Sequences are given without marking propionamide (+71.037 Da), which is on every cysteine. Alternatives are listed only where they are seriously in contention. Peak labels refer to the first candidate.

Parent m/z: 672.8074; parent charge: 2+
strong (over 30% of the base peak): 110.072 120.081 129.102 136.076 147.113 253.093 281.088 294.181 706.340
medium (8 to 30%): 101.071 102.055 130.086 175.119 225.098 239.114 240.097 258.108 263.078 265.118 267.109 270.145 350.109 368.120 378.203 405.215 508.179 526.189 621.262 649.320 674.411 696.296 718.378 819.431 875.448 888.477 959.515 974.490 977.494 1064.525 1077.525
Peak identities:
102.055 E immonium
110.072 H immonium
120.081 F immonium
129.102 y1-H2O
130.086 y1-NH3
147.113 y1
225.098 internal HS
253.093 a2
263.078 b2-H2O
281.088 b2
294.181 y2
350.109 b3-H2O
368.120 b3
405.215 y3-H2O
508.179 b5-H2O
526.189 b5
621.262 b6-H2O
649.320 y5
696.296 b7
706.340 y6
819.431 y7
977.494 y9
1064.525 y10
Candidate peptides:
* [Formyl]-DHSGTLGPEEFK (fairly confident)
Elemental formula: C58H85N15O22
Calculated monoisotopic mass: 1343.5994 Da
Intensity explained: 70%
Source protein: Alpha-actinin-1 (ACTN1, P12814)
Position in protein: 761-772
Taxon: Homo sapiens
Measured neutral mass: 1343.600 Da

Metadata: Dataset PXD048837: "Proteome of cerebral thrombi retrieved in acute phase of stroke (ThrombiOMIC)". The biological source of the sample is Homo sapiens. Recorded for this sample: material: cerebral thrombus; clinical group: acute ischemic stroke with large vessel occlusion; treatment: mechanical thrombectomy; extract: gel portion 130-40 kDa, in-gel tryptic digest. Protease used: trypsin. These are HCD spectra acquired on Q Exactive.